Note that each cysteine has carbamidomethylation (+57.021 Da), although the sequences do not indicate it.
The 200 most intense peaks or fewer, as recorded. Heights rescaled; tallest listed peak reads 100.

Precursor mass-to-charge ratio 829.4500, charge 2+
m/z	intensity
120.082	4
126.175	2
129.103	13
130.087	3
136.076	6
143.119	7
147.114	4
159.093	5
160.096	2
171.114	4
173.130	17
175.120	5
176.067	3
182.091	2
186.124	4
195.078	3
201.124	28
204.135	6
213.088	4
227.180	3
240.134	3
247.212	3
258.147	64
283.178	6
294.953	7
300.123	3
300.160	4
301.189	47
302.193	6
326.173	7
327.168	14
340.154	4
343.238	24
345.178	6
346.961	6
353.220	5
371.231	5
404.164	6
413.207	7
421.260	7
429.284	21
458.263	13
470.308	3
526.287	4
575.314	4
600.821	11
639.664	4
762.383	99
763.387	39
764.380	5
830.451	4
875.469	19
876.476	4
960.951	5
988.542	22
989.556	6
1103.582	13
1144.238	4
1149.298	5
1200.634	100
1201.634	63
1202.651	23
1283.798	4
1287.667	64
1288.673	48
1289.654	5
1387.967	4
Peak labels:
mz,ion
120.08,immonium F
143.12,internal LG-28
171.11,internal LG
173.13,a2
175.12,y1
201.12,b2
213.09,internal PD
240.13,b3-18
258.15,b3
300.12,internal SPD
326.17,internal PDL
343.24,a4
353.22,b4-18
371.23,b4
413.21,internal ISPD
421.26,y3
458.26,b5
600.82,y10^2
762.38,y6
763.39,y6 M+1
875.47,y7
876.48,y7 M+1
1103.58,y9
1200.63,y10
1201.63,y10 M+1
1287.67,y11
1288.67,y11 M+1
Proposed sequence: SLGISPDLLPEDFVR, 0.99
Modified residues: none
Calculated monoisotopic mass: 1656.8723 Da
Mass error: +7.9 ppm
Bond coverage: 9 of 14
Source protein: SUMO-activating enzyme subunit 1 (SAE1, Q9UBE0)
Residues: 279-293
Residues the ladder does not order: S1-L2, D7-L8, P10-D12, F13-V14

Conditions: Species of origin: Homo sapiens. Fragmentation technique: HCD.